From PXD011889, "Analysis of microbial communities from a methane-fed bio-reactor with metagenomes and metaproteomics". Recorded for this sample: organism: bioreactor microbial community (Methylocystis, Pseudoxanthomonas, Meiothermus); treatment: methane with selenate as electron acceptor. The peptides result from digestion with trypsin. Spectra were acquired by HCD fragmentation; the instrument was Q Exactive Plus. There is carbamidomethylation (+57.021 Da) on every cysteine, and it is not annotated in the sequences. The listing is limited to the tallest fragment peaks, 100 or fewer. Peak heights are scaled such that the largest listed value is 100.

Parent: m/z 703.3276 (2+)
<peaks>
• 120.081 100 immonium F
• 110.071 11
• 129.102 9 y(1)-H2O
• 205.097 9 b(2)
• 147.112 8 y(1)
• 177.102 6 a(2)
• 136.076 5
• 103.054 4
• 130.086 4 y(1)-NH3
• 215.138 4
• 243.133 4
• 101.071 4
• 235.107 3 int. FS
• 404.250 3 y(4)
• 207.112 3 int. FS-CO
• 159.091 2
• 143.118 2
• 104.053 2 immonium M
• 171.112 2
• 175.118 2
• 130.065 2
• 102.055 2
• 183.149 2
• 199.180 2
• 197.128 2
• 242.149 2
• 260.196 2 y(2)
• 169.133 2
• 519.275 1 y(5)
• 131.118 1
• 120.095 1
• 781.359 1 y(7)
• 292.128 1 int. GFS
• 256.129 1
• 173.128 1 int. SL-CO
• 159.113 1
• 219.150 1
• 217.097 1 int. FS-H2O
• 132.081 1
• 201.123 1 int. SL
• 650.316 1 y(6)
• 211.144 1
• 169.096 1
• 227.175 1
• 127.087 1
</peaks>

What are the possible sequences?
FGFSSVMMDGSLK [99%]

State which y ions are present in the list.
y1, y2, y4, y5, y6 and y7.